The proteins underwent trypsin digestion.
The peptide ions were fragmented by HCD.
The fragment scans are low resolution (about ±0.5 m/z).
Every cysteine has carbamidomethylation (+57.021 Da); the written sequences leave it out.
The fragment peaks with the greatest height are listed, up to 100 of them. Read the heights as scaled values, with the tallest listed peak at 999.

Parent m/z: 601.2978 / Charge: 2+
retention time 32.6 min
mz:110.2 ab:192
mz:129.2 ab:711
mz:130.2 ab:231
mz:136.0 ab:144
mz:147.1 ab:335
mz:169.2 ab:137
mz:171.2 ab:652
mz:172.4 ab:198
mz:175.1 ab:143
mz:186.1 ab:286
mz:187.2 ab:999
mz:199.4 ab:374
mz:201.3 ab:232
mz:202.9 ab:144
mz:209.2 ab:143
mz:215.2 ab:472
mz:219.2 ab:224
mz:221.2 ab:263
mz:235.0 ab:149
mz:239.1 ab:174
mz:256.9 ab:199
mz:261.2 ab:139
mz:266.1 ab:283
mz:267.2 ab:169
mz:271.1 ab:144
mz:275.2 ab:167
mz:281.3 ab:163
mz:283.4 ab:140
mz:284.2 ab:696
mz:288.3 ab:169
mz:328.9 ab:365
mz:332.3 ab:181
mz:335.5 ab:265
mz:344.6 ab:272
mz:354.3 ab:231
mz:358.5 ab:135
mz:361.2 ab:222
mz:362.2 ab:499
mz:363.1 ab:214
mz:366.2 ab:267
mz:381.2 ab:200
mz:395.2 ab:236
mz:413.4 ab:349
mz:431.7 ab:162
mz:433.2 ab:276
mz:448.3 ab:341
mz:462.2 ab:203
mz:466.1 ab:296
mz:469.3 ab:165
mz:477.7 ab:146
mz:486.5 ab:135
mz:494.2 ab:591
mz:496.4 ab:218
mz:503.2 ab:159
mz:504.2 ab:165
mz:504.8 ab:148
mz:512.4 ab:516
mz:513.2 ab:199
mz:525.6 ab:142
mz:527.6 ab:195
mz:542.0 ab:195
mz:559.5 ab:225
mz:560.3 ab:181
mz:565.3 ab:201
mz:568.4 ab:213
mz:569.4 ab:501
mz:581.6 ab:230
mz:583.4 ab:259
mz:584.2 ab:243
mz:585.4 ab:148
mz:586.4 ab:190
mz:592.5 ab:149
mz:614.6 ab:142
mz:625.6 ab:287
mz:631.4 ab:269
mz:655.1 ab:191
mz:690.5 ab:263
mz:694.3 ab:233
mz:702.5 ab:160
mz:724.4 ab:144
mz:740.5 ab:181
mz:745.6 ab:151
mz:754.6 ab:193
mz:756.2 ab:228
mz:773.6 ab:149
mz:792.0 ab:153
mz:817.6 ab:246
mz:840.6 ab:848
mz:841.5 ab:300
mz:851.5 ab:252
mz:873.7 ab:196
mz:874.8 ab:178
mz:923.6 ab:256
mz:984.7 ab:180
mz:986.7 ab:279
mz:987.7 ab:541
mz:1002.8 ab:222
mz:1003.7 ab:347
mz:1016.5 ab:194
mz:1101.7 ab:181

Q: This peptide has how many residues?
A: 10 amino acid residues.

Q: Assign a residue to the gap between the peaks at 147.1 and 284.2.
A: The residue matching the gap of 137.1 is histidine (H), residue mass 137.1.

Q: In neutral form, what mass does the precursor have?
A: (m/z − 1.00728) × 2 = 1200.581 Da.

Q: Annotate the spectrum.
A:
110.2: Imm-H
129.2: y1-H2O
147.1: y1
187.2: a2
215.2: b2
284.2: y2
362.2: b3
413.4: y3
512.4: y4
592.5: precursor-H2O²⁺
625.6: y5
690.5: b6
840.6: y7
841.5: y7 13C
987.7: y8

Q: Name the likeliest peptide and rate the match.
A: {"DVM[Oxidation]SQIVEHK": "99%"}

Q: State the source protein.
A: Fructose-bisphosphate aldolase (DR_1589, Q9RU07), residues 286 to 295.

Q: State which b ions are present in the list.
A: b2, b3 and b6.

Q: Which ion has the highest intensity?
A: For m/z 187.2, the assignment is a2: the first 2 residues (DV), charge 1+, minus CO.

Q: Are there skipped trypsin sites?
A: It has none.